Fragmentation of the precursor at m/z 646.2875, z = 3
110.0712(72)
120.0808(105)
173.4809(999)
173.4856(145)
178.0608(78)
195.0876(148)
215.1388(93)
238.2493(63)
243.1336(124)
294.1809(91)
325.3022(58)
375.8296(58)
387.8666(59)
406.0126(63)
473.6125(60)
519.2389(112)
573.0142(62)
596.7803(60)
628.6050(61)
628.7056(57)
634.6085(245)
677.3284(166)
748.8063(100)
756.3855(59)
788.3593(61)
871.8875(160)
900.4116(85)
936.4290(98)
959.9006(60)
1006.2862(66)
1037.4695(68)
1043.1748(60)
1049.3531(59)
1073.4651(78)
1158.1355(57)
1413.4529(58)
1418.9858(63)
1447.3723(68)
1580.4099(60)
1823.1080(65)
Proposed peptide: GHGEYNEIHSEQDFFK, 90%
PTMs: none
Molecular formula: C86H117N23O29
Mass error: +1.0 ppm
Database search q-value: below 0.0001
Stretches of unproven order: G1-H2, G3-I8, S10-D13, F15-K16
Fragment ions:
y(14)^2: 871.89
b(2): 195.09
y(8)^2: 519.24
immonium F: 120.08
b(13)^2: 748.81
y(2): 294.18
y(7): 900.41
immonium H: 110.07
y(8): 1037.47

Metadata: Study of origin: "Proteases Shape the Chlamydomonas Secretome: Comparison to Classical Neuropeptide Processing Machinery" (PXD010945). Species of origin: Chlamydomonas reinhardtii. Sample details: material: soluble secretome of mating gametes; extract: SDS-PAGE gel slice, tryptic digest. Enzyme used for proteolysis: trypsin. Instrument: Orbitrap Fusion; fragmentation: HCD.